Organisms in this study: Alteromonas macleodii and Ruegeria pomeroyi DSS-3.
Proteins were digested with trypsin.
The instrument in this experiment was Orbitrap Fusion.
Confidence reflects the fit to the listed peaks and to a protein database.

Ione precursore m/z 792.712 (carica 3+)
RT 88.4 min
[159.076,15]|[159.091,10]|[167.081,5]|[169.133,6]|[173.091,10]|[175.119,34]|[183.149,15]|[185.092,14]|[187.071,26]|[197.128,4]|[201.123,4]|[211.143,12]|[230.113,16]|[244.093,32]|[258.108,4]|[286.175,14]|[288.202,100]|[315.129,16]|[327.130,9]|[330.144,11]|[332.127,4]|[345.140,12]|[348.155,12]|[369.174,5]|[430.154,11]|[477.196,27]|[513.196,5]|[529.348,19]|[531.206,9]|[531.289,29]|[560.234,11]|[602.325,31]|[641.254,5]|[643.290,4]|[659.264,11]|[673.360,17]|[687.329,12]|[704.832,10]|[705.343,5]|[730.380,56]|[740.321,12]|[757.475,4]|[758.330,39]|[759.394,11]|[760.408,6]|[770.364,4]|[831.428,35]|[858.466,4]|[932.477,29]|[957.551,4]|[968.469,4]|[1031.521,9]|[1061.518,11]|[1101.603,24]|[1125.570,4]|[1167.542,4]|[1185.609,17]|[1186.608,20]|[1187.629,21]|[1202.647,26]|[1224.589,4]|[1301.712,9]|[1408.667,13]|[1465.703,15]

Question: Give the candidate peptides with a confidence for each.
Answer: DAGADTQVPLPSYETTGAAGADIR [confident, 99%]

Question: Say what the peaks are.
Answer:
288.202 y2
730.380 y8
758.330 b8
831.428 y9
175.119 y1
244.093 b3
602.325 y6
932.477 y10
531.289 y5
477.196 internal PSYE
187.071 b2
673.360 y7
230.113 internal TQ
315.129 b4
183.149 internal PL-CO
159.076 a2
185.092 internal PS
1408.667 y14
687.329 internal PLPSYE
211.143 internal PL
348.155 internal PSY
345.140 internal DTQ
740.321 b8-H2O
330.144 internal PSY-H2O
430.154 b5
1061.518 y11
659.264 b7
704.832 y14²⁺
1031.521 y20²⁺
327.130 internal DTQ-H2O
531.206 b6
169.133 internal VP-CO
641.254 b7-H2O
167.081 internal PS-H2O
513.196 b6-H2O
968.469 b10
197.128 internal VP
1224.589 y12

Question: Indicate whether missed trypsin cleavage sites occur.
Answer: None were missed.

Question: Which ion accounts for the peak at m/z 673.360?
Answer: m/z 673.360 is due to y7, that is, the last 7 residues (AAGADIR), charge 1+.

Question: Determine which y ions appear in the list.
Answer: y1, y2, y5, y6, y7, y8, y9, y10, y11, y12, y14 and y20.